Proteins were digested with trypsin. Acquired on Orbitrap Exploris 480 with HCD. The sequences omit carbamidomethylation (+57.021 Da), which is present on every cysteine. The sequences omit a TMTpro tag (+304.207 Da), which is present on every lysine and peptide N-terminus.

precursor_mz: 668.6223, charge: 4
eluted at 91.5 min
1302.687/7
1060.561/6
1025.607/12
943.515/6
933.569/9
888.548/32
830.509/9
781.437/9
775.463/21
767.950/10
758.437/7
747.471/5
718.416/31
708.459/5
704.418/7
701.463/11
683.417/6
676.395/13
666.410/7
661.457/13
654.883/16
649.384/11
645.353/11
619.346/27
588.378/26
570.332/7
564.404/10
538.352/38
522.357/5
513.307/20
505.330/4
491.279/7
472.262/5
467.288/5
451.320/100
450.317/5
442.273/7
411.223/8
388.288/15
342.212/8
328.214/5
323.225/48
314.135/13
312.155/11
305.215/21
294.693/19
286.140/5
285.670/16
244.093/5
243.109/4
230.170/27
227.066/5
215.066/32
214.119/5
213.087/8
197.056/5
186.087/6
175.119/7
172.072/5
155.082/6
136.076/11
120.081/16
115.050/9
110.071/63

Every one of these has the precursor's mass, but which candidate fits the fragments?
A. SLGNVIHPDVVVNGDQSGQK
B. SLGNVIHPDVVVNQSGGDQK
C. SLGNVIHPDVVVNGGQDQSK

Answer: C

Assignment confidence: 99%
Marked peaks: 110.07 -> imm(H), 115.05 -> GG internal, 172.07 -> GN internal, 186.09 -> GQ internal, 213.09 -> PD internal, 214.12 -> NV internal, 243.11 -> GGQ internal, 244.09 -> QD internal, 305.22 -> tag ion, 312.16 -> PDV internal, 411.22 -> PDVV internal, 451.32 -> y1, 505.33 -> b2, 513.31 -> b7^2, 538.35 -> y2, 619.35 -> b9^2, 649.38 -> y3-NH3, 666.41 -> y3, 676.40 -> b4, 718.42 -> b11^2, 747.47 -> a5, 758.44 -> b5-NH3, 767.95 -> b12^2, 775.46 -> b5, 781.44 -> y4, 888.55 -> b6, 1025.61 -> b7